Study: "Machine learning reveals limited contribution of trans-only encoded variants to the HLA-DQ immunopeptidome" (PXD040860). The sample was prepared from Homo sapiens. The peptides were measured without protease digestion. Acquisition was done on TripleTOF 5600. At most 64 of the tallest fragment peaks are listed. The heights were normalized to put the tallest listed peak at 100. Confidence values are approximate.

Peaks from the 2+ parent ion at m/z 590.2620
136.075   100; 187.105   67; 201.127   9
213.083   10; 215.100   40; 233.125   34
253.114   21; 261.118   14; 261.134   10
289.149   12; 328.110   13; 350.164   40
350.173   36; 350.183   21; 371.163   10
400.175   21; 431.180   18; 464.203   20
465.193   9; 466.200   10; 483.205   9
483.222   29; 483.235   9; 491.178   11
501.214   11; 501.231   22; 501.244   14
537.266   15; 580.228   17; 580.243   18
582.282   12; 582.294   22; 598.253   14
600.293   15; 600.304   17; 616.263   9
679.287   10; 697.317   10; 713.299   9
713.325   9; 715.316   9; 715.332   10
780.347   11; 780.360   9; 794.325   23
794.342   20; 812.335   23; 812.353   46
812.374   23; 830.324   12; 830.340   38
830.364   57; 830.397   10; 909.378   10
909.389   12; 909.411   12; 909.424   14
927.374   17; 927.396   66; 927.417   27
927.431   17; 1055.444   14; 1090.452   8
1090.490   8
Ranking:
1) DVGQTVDDPYA, 99%
Calculated monoisotopic mass: 1178.5091 Da | Precursor error: +0.3 ppm | Bond coverage: 8 of 10 | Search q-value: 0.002 | Measured neutral mass: 1178.509 Da
Matched peaks: 253.11 is y2, 350.17 is y3, 465.19 is y4, 580.23 is y5, 679.29 is y6, 780.35 is y7, 215.10 is b2, 400.18 is b4, 501.23 is b5, 600.30 is b6, 715.33 is b7, 830.36 is b8, 927.40 is b9, 1090.45 is b10, 483.22 is b5-H2O, 582.29 is b6-H2O, 697.32 is b7-H2O, 812.34 is b8-H2O, 909.39 is b9-H2O, 187.11 is a2, 213.08 is int DP, 233.13 is int PY-CO, 261.12 is int PY, 328.11 is int DDP, 431.18 is int TVDD, 491.18 is int DDPY, 136.08 is Y immonium